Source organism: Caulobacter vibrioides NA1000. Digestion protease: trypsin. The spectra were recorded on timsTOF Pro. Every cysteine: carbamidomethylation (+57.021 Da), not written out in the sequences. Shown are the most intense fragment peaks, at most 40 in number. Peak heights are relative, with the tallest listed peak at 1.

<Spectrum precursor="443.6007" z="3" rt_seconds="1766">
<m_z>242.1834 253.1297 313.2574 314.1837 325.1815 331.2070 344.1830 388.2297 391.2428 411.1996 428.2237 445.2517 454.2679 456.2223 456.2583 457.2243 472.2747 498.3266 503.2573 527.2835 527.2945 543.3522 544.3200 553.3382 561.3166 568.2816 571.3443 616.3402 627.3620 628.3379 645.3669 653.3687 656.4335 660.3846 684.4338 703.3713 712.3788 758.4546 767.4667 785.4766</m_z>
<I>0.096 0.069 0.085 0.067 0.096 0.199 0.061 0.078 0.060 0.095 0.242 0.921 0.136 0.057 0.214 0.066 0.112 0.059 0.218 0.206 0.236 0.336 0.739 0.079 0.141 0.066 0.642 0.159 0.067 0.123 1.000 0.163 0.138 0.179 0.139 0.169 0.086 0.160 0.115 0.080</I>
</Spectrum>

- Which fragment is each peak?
  331.2070 [y3+ +GVR] | 445.2517 [y4+ +N] | 544.3200 [y5+ +V] | 645.3669 [y6+ +T] | 758.4546 [y7+ +I] | 242.1834 [b2+ +KI] | 472.2747 [b4+ +TE] | 571.3443 [b5+ +V] | 684.4338 [b6+ +I] | 785.4766 [b7+ +T] | 314.1837 [y3-NH3+] | 428.2237 [y4-NH3+] | 527.2945 [y5-NH3+] | 627.3620 [y6-H2O+] | 628.3379 [y6-NH3+] | 454.2679 [b4-H2O+] | 553.3382 [b5-H2O+] | 767.4667 [b7-H2O+] | 543.3522 [a5+] | 656.4335 [a6+] | 344.1830 [internal ITE]

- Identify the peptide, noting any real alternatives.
  KITEVITVNGVR
Confidence: 99%

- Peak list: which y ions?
  y3, y4, y5, y6 and y7.

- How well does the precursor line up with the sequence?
  Calc. m/z 443.6014, error -1.6 ppm.